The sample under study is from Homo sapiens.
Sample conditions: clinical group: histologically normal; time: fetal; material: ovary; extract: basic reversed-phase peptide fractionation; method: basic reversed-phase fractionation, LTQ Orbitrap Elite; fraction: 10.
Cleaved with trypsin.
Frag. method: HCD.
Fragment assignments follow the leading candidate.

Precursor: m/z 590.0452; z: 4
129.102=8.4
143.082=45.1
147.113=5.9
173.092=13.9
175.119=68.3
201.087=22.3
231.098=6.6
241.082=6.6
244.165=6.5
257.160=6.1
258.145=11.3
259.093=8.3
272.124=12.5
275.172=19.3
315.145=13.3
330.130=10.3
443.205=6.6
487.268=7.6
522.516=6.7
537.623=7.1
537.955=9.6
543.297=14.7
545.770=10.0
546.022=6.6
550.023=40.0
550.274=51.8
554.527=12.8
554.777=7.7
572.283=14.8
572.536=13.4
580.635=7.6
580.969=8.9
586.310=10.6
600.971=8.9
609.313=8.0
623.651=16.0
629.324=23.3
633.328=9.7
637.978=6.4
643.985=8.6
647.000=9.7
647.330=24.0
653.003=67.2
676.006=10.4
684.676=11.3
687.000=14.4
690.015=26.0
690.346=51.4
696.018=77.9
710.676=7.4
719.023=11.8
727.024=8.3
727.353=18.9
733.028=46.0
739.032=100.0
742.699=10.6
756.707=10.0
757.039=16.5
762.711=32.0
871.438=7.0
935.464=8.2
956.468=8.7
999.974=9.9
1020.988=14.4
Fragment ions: 739.032 y19+++, 696.018 y18+++, 175.119 y1, 653.003 y17+++, 143.082 b2, 762.711 y20+++, 629.324 y16+++, 572.283 y20++++, 543.297 y14+++, 572.536 y20++++ iso1, 554.527 y19++++, 272.124 b3, 586.310 y15+++, 330.130 internal AEE, 554.777 y19++++ iso1, 487.268 y8++
ID: AAEEAEEARVQAEREAAQSRR [0.90]
Modified residues: none
Share of listed intensity explained: 44%
Cleavages seen: 9 of 20
Taxon: Homo sapiens
Observed mass: 2356.152 Da